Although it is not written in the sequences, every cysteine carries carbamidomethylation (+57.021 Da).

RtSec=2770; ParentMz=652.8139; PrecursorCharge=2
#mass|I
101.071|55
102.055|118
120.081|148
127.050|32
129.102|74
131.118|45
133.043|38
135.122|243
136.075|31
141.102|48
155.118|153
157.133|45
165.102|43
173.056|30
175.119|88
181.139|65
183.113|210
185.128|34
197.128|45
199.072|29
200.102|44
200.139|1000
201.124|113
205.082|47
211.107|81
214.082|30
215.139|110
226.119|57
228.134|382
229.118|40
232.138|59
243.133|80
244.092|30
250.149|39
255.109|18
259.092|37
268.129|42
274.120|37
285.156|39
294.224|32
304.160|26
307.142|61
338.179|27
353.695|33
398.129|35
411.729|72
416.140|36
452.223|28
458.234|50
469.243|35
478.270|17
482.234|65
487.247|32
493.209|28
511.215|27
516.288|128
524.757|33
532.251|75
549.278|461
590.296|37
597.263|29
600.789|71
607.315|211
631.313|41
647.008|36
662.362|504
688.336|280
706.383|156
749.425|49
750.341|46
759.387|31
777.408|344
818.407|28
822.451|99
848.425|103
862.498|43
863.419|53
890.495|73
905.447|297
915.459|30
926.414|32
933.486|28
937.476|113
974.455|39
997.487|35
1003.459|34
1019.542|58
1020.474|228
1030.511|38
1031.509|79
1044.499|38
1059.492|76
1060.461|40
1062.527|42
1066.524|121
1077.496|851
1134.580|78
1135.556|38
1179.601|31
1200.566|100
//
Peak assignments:
y1 +R 175.119
y2 +Y 338.179
y3 +N 452.223
y4 +P 549.278
y5 +L 662.362
y7 +AD 848.425
y8 +G 905.447
y9 +N(+0.98) 1020.474
y10 +G 1077.496
b2 +NL 228.134
b3 +G 285.156
y4-NH3 532.251
y10-H2O 1059.492
y10-NH3 1060.461
b2-NH3 211.107
b3-NH3 268.129
b6-NH3 511.215
a2 200.139
GN(+0.98) internal 173.056
DL-CO internal 201.124
DL internal 229.118
N(+0.98)GA internal 244.092
immonium Y 136.075
Putative peptide: NLGN(+0.98)GADLPNYR - 99%
Modified residues: deamidation on N4 | Calculated mass: 1303.6157 Da | Precursor error: -1.9 ppm | Cleavages seen: 9 of 11 | Source protein: Nuclear migration protein nudC (NUDC, Q9Y266) | Neutral mass: 1303.613 Da | Order taken from the database: N1-L2, A6-D7

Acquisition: Sample organism: Homo sapiens. Sample details: strain: HCA2-hTert; material: primary fibroblasts; genotype: ATG7 knockout; treatment: heavy SILAC labeling (13C6 Arg, 13C6 Lys); time: 2 days of labeling; medium: SILAC MEM with 15% dialyzed FBS; setting: confluent quiescent culture. Spectra were acquired by HCD fragmentation.